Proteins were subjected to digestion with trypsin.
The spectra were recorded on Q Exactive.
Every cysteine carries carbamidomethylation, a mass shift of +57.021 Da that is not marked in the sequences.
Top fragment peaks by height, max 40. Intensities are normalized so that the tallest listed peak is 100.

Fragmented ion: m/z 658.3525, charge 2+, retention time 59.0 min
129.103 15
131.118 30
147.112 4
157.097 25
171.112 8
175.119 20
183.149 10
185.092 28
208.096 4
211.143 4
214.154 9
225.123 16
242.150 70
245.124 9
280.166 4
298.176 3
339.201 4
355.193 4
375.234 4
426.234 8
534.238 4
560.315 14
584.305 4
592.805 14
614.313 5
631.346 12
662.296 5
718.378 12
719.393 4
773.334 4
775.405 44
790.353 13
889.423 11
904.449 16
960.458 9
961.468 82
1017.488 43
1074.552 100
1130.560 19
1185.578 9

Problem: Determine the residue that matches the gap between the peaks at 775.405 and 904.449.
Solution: A gap of 129.044 fits glutamate (E), residue mass 129.043.

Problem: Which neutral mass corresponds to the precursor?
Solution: By the relation M = (m/z − 1.00728) × 2, M is 1314.690 Da.

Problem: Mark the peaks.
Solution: 1074.552 [y_11+], 961.468 [y_10+], 242.150 [b_2+], 775.405 [y_8+], 175.119 [y_1+], 225.123 [b_2-NH3+], 904.449 [y_9+], 592.805 [y_12-H2O++], 560.315 [y_5+], 631.346 [y_6+], 718.378 [y_7+], 214.154 [a_2+], 1185.578 [y_12-NH3+], 171.112 [int. LG], 375.234 [y_3+]

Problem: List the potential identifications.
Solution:
1. IQLGEGSAGQVTR, probability 99%